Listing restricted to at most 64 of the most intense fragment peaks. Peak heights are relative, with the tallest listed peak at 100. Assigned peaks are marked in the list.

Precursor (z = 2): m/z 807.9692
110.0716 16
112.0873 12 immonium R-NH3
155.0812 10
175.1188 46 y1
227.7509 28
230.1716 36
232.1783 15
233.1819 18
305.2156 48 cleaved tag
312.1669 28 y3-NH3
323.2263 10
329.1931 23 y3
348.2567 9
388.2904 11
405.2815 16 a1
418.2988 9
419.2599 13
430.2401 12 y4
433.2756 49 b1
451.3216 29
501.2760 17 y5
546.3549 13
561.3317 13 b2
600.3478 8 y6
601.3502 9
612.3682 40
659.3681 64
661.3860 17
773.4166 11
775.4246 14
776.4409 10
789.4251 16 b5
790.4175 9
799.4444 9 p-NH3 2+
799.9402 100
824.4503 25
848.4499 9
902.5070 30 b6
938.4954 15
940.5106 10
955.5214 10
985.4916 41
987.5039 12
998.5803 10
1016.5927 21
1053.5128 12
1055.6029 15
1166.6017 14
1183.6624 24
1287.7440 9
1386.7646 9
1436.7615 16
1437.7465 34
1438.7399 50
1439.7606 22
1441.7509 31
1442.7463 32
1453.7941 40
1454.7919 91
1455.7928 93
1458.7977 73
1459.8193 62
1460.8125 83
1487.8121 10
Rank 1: (tmtpro)-QQGGNIIVATPGR [very high]
Molecular formula: C63[13C]7H120N20[15N]2O21
Calculated mass: 1613.9174 Da
Intensity explained: 19%
Protein match: ATP-dependent RNA helicase DDX55 (DDX55, Q8NHQ9)
Position in protein: 132-144
Taxon: Homo sapiens
Residues whose order the peaks leave open: G3-N5, P11-G12

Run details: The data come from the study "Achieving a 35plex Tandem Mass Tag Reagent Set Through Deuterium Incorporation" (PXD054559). This one is from Homo sapiens. Sample details: material: cells. For digestion, trypsin was used. Fragmentation: HCD.